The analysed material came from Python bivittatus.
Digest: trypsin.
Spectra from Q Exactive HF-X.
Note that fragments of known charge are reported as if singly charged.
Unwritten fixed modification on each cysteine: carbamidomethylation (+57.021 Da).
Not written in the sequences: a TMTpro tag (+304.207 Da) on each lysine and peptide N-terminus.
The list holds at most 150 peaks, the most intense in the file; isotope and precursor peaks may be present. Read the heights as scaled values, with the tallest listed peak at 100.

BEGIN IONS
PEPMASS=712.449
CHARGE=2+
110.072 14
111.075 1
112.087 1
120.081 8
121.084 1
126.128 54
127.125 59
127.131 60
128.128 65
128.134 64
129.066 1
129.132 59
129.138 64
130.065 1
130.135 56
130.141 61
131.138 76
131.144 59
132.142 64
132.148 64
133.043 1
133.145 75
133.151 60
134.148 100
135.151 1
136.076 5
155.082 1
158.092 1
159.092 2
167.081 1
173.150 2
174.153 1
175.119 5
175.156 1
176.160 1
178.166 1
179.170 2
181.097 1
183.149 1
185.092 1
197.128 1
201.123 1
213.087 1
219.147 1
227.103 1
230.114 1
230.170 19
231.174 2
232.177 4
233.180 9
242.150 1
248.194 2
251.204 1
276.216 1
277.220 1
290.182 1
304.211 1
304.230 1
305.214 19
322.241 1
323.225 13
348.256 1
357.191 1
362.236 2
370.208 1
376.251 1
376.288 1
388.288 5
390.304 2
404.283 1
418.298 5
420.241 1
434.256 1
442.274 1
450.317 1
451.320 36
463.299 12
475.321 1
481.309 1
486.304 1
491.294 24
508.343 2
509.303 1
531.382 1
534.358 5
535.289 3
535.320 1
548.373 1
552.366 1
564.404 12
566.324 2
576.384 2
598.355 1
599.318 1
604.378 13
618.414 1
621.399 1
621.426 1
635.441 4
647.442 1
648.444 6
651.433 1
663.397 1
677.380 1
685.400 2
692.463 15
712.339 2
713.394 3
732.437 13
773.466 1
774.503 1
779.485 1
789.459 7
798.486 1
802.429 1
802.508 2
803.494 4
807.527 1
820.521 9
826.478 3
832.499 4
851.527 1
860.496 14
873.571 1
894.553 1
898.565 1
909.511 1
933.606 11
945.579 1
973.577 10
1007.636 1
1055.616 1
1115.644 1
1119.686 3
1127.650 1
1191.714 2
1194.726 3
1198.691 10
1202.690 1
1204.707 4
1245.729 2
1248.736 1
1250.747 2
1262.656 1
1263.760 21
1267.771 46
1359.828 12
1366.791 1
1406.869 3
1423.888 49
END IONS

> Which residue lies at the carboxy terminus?
Lysine, i.e. K.

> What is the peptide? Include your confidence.
#1 WLQGAIK (near certain)

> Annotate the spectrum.
134.148 → reporter
131.138 → reporter
133.145 → reporter
128.128 → reporter
132.142 → reporter
128.134 → reporter
132.148 → reporter
129.138 → reporter
130.141 → reporter
127.131 → reporter
133.151 → reporter
131.144 → reporter
129.132 → reporter
127.125 → reporter
130.135 → reporter
126.128 → reporter
1423.888 → precursor
451.320 → y1
491.294 → b1
305.214 → tag ion
692.463 → y4
860.496 → b5
604.378 → b2
732.437 → b3
463.299 → a1
564.404 → y2
933.606 → y6
973.577 → b6
820.521 → y5
789.459 → b4
635.441 → y3
803.494 → y5-NH3
832.499 → a5
576.384 → a2
159.092 → imm. W
370.208 → int(LQGA)
945.579 → a6
135.151 → reporter
242.150 → int(GAI)
618.414 → y3-NH3

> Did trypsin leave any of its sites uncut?
No site was missed.